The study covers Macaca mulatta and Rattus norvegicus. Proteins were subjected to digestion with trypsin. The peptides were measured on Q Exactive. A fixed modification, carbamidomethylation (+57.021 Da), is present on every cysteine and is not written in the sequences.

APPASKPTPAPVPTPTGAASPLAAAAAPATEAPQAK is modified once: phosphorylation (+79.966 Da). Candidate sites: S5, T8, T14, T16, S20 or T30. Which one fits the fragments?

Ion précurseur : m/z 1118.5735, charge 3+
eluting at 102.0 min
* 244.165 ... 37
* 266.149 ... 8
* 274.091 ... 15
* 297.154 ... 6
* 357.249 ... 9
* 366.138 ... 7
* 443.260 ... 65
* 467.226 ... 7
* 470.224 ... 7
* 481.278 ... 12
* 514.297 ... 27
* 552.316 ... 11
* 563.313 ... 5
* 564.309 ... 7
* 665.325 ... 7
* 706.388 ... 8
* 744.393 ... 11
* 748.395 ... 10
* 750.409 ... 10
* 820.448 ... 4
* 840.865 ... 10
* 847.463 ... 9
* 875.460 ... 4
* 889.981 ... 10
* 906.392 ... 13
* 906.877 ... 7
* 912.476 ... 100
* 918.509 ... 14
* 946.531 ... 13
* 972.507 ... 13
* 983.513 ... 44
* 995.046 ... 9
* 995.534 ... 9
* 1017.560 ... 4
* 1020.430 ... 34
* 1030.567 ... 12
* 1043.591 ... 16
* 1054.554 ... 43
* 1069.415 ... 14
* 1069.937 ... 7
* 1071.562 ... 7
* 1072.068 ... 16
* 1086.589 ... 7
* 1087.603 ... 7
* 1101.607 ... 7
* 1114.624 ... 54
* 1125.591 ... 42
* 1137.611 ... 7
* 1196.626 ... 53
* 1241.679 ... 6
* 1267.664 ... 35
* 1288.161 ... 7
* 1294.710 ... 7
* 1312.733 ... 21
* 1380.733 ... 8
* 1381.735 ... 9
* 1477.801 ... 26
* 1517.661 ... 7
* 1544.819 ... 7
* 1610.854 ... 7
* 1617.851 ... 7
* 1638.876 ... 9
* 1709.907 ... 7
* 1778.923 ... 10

Site: S20. Peptide: APPASKPTPAPVPTPTGAAS[Phospho]PLAAAAAPATEAPQAK. b18+ at 1638.876 and b19+ at 1709.907: consistent with S20, not with T16. The site that agrees with b14+ at 1312.733, b18+ at 1638.876 and b19+ at 1709.907 is S20 and not T14. Looking at y9+ at 912.476, y10+ at 983.513 and y13+ at 1196.626, the match is with S20, not with T30.

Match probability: 0.98
Peaks accounted for: 443.260 y4+ | 514.297 y5+ | 744.393 y7+ | 912.476 y9+ | 983.513 y10+ | 1054.554 y11+ | 1125.591 y12+ | 1196.626 y13+ | 1267.664 y14+ | 1380.733 y15+ | 1477.801 y16+ | 266.149 b3+ | 552.316 b6+ | 750.409 b8+ | 847.463 b9+ | 918.509 b10+ | 1114.624 b12+ | 1312.733 b14+ | 1638.876 b18+ | 1709.907 b19+ | 1617.851 y18-H3PO4+ | 972.507 y22-H3PO4++ | 1071.562 y24-H3PO4++ | 1294.710 b14-H2O+ | 1778.923 b20-H3PO4+ | 889.981 b20-H3PO4++ | 995.046 b22-H3PO4++ | 1030.567 b23-H3PO4++ | 1101.607 b25-H3PO4++ | 297.154 int(APQ) | 470.224 int(PATEA) | 481.278 int(PPASK) | 1072.068 y24-H3PO4++ M+1 | 1381.735 y15+ M+1